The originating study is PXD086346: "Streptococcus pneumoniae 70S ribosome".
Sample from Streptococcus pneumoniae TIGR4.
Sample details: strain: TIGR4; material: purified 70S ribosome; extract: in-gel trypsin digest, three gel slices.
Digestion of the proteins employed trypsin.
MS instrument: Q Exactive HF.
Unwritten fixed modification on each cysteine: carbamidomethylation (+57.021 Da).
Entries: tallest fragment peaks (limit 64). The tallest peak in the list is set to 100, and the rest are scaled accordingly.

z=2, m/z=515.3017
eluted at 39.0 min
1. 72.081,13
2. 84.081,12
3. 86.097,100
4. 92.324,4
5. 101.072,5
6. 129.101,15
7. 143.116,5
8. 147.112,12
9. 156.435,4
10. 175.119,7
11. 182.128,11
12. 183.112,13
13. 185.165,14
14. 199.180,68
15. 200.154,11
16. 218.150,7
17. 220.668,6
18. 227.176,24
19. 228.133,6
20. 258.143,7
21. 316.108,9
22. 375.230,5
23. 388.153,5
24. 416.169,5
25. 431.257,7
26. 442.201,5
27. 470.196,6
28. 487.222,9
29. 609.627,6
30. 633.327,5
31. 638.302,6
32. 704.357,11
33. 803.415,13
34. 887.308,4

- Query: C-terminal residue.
  Residue: lysine (K).

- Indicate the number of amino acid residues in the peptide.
  10 residues long.

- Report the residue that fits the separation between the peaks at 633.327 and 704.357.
  For a gap of 71.030, the match is alanine (A), with residue mass 71.037.

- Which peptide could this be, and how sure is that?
  IIVASDNVAK
Assignment confidence: confident
Other possibilities: none

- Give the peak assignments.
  {"147.112": "y1", "218.150": "y2", "431.257": "y4", "633.327": "y6", "704.357": "y7", "803.415": "y8", "227.176": "b2", "129.101": "y1-H2O", "199.180": "a2", "258.143": "internal-VAS", "72.081": "imm(V)", "84.081": "imm(K-NH3)", "86.097": "imm(L/I)"}

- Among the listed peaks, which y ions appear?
  y1, y2, y4, y6, y7 and y8.